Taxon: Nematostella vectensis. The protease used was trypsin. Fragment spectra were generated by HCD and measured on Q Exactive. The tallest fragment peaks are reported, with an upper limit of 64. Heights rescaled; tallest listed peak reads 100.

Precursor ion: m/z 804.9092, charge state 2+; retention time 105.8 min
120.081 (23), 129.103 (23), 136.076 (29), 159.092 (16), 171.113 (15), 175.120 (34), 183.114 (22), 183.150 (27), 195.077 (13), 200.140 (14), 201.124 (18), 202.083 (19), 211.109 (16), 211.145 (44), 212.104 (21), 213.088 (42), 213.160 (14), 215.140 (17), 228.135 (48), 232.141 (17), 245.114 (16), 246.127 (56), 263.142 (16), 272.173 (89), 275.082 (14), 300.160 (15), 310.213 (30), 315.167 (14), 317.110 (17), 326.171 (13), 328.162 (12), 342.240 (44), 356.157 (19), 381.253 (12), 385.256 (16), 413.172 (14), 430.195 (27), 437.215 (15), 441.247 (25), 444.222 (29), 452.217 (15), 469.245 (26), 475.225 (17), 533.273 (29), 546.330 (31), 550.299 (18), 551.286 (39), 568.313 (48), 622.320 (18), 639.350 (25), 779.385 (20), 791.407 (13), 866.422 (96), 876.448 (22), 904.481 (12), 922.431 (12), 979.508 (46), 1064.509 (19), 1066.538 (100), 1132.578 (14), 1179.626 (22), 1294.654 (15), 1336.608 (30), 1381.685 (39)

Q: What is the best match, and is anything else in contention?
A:
1) LNSDLSLSC(cam)SFIPR (confidence 0.99)

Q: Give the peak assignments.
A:
mz,ion
175.120,y1
272.173,y2
385.256,y3
779.385,y6
866.422,y7
979.508,y8
1066.538,y9
1179.626,y10
1294.654,y11
1381.685,y12
228.135,b2
315.167,b3
430.195,b4
211.109,b2-NH3
413.172,b4-NH3
200.140,a2
317.110,int NSD
120.081,F immonium

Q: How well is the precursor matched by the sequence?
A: The mass error is +3.8 ppm, as the calculated m/z is 804.9061.

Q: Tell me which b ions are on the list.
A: b2, b3 and b4.

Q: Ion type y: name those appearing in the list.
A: y1, y2, y3, y6, y7, y8, y9, y10, y11 and y12.

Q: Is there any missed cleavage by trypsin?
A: No site was missed.